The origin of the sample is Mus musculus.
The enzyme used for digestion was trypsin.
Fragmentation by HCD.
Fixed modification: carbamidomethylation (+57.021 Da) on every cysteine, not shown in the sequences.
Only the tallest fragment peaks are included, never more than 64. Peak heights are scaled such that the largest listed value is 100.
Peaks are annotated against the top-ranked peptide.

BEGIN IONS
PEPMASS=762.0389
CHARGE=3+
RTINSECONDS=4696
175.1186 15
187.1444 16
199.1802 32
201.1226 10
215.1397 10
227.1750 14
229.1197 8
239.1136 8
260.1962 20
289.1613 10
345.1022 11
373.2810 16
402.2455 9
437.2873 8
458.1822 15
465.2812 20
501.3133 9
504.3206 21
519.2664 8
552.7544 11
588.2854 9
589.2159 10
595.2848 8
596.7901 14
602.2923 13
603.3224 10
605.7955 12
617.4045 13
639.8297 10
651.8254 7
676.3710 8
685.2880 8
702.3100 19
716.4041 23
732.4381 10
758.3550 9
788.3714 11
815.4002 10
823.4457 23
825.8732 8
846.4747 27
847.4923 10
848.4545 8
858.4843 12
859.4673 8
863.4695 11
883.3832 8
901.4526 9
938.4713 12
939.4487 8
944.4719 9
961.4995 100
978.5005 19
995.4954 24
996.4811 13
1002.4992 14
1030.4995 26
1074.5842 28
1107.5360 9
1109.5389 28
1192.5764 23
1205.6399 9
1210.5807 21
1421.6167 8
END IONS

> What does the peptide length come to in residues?
Number of residues: 20.

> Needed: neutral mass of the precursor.
It comes to 2283.095 Da, via (m/z − 1.00728) × 3.

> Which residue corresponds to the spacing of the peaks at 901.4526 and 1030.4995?
The gap is 129.0469, which matches glutamate (E), residue mass 129.0426.

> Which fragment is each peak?
y1+ at 175.1186; y2+ at 289.1613; y3+ at 402.2455; y4+ at 501.3133; b5+ at 519.2664; b13-H2O++ at 702.3100; y6+ at 716.4041; b8+ at 788.3714; y7+ at 863.4695; b16-H2O++ at 883.3832; b9+ at 901.4526; y8+ at 978.5005; a10+ at 1002.4992; b10+ at 1030.4995; y9+ at 1107.5360; b13+ at 1421.6167

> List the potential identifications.
SGFARPGDLEFEDFSQVINR
Conf.: very strong

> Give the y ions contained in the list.
y1, y2, y3, y4, y6, y7, y8 and y9.

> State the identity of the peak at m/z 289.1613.
The peak at m/z 289.1613 is y2+: the last 2 residues (NR), charge 1+.